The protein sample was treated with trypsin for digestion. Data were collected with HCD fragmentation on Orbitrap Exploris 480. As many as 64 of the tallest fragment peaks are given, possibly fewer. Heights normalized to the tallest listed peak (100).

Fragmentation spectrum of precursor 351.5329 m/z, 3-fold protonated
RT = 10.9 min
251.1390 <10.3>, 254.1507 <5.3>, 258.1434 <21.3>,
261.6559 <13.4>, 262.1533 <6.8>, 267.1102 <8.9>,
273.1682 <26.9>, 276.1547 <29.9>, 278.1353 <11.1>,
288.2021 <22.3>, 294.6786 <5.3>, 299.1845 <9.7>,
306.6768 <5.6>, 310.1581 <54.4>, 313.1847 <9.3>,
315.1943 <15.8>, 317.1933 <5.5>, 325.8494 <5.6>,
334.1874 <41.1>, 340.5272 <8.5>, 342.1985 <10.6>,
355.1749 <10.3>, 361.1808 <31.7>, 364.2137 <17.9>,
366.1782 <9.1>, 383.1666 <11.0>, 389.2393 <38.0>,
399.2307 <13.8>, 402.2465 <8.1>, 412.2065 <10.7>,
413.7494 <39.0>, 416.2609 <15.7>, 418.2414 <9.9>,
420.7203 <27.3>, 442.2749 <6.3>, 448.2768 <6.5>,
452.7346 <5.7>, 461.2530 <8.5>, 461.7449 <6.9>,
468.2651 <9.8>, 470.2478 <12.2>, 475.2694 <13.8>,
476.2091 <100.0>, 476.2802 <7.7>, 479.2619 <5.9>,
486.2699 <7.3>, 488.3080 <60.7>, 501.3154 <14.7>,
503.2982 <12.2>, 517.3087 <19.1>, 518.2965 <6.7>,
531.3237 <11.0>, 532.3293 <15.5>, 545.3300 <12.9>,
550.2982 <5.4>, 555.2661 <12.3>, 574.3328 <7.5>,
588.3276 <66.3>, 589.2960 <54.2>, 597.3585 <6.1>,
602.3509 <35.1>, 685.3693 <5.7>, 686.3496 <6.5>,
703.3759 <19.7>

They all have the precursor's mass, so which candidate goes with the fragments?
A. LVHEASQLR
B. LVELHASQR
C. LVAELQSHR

Answer: A

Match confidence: 0.99
Marked peaks: 288.2021 is y2; 366.1782 is int VHE; 399.2307 is y3-17; 412.2065 is y7-17^2; 416.2609 is y3; 420.7203 is y7^2; 461.2530 is b4-18; 461.7449 is y8-17^2; 470.2478 is y8^2; 479.2619 is b4; 486.2699 is y4-17; 503.2982 is y4; 550.2982 is b5; 574.3328 is y5; 685.3693 is y6-18; 686.3496 is y6-17; 703.3759 is y6